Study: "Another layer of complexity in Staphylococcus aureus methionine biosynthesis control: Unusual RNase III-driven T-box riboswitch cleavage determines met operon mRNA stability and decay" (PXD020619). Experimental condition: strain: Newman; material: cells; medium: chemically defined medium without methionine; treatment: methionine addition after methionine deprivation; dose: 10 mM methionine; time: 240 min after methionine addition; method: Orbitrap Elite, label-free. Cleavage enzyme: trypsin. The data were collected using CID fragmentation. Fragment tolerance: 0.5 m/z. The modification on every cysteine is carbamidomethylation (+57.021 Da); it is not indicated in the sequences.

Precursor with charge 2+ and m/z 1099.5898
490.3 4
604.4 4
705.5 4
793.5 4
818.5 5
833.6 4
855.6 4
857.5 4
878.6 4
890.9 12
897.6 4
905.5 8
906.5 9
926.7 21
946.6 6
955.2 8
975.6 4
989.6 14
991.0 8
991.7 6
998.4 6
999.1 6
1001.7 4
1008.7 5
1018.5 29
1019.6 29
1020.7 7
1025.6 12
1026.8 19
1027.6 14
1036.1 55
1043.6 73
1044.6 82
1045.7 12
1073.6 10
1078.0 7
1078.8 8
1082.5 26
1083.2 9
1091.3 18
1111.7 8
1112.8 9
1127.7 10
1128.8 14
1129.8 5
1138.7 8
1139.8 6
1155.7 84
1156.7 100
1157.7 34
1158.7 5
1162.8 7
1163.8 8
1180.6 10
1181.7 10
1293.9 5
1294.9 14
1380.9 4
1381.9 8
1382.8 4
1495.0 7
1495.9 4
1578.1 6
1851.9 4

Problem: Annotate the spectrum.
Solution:
490.3,y6
604.4,y7 +N
705.5,y8 +T
818.5,y9 +L
946.6,y11 +GA
1043.6,y12 +P
1180.6,y13 +H
1293.9,y14 +L
905.5,b8
1018.5,b9 +L
1155.7,b10 +H
1380.9,b13 +PGA
1026.8,b21^2
1025.6,y12-H2O
1162.8,y13-H2O
1001.7,b9-NH3
1138.7,b10-NH3
1578.1,b15-NH3
1127.7,a10
1139.8,b10-NH3 iso1

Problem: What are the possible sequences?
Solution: RSGLNYTILHPGALTNAAGSGK
Conf.: 99%

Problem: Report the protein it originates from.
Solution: Uncharacterized protein (NWMN_2048, A0A0H3KI18), residues 143 to 164.

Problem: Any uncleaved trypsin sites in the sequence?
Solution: 1, after R1.

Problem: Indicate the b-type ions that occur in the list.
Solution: b8, b9, b10, b13 and b21.

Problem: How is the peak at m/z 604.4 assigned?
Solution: At m/z 604.4 the ion is y7, which denotes the last 7 residues (NAAGSGK), charge 1+.